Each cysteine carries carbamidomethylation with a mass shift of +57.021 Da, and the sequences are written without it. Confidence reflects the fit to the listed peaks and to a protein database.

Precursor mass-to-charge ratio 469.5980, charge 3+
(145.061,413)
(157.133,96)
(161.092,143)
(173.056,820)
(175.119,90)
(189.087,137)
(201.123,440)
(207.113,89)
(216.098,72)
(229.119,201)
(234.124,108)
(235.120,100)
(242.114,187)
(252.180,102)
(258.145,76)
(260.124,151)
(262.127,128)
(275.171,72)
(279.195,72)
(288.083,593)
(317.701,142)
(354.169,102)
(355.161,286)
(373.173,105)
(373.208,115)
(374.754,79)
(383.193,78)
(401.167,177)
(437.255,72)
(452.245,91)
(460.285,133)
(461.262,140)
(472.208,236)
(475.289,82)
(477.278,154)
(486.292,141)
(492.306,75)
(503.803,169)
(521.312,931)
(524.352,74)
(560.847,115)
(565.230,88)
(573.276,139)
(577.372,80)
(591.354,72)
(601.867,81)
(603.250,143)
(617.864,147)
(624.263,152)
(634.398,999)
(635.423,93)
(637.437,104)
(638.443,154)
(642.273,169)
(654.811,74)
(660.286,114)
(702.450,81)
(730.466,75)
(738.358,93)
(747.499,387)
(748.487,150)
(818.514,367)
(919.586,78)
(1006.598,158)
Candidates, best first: none found

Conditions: Source organism: Homo sapiens. The study develops proteome birthdating, which barcodes proteins by their time of synthesis with NeuCode isotopic lysine labels, to measure turnover and the age distribution of ubiquitinated proteins in human cells. These two runs are vehicle (DMSO) treated replicates. Sample details: treatment: vehicle (DMSO). The sample was digested using trypsin. MS2 spectra: HCD, acquired on Orbitrap Fusion Lumos.